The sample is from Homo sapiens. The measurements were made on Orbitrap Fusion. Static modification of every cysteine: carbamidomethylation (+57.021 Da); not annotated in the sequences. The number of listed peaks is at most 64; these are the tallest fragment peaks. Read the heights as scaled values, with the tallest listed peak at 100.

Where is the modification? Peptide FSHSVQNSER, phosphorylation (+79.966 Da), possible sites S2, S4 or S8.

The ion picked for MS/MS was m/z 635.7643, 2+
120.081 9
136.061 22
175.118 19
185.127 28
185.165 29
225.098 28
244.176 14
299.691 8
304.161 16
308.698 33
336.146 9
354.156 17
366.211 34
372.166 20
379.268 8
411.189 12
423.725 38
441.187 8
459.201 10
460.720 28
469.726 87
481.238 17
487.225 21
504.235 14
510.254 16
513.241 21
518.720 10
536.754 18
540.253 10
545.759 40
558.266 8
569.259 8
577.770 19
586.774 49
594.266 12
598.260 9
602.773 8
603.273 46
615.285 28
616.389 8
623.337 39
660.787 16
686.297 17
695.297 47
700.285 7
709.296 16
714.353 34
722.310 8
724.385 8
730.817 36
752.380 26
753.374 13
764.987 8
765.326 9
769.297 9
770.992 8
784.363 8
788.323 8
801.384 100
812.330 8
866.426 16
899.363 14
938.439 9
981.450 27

The peptide is FSHSVQNS[Phospho]ER; the site is S8. Ion evidence (b4 at 459.201, b5 at 558.266 and y6 at 812.330) fits S8, not S4. Placement on S8 fits b3 at 372.166, b4 at 459.201 and y7 at 899.363; placement on S2 does not.

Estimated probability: 0.99
Annotation: y1 at 175.118; y2 at 304.161; y6 at 812.330; y7 at 899.363; y8^2 at 518.720; b3 at 372.166; b4 at 459.201; b5 at 558.266; y4-98 at 487.225; y5-98 at 615.285; y6-98 at 714.353; y7-98 at 801.384; y8-98 at 938.439; y8-98^2 at 469.726; y9-98^2 at 513.241; b3-18 at 354.156; b4-18 at 441.187; b5-18 at 540.253; precursor-98^2 at 586.774; immonium F at 120.081